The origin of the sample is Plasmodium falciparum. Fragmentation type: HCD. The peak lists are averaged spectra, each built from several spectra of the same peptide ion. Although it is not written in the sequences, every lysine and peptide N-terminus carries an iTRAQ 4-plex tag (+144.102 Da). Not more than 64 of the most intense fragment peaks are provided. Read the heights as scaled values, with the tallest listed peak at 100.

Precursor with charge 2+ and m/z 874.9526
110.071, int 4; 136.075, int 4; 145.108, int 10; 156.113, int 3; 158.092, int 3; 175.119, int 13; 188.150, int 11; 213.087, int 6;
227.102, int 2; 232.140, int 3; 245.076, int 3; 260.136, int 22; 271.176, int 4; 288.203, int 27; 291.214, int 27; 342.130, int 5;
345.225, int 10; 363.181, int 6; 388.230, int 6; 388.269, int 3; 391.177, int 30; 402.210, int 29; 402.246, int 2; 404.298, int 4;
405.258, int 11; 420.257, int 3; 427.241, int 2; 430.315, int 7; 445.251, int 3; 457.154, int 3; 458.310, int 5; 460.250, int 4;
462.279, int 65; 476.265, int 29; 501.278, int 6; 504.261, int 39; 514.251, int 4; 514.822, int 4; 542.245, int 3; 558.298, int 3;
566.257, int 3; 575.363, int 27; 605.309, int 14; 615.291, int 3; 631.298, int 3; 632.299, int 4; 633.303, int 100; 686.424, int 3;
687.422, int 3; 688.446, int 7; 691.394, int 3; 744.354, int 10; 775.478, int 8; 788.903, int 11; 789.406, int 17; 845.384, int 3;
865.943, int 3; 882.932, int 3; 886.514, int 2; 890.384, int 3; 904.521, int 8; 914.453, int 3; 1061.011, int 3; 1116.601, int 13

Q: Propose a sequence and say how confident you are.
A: DMLEPDESLIGNK [99%]

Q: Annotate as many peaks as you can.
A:
y(1)	291.214
y(2)	405.258
y(3)	462.279
y(4)	575.363
y(5)	688.446
y(6)	775.478
y(7)	904.521
y(9)	1116.601
b(1)	260.136
b(2)	391.177
b(3)	504.261
b(4)	633.303
b(6)	845.384
y(3)-NH3	445.251
y(7)-H2O	886.514
y(8)-H2O²⁺	501.278
b(4)-H2O	615.291
a(1)	232.140
a(2)	363.181
a(3)	476.265
a(4)	605.309
parent-H2O²⁺	865.943
int(PD)	213.087
int(EP)	227.102
int(DE)	245.076
int(EPD)	342.130
int(PDESL)	542.245
tag ion	145.108

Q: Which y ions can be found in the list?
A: y1, y2, y3, y4, y5, y6, y7 and y9.

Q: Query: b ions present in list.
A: b1, b2, b3, b4 and b6.

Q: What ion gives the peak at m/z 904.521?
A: For m/z 904.521, the assignment is y(7): the last 7 residues (ESLIGNK), charge 1+.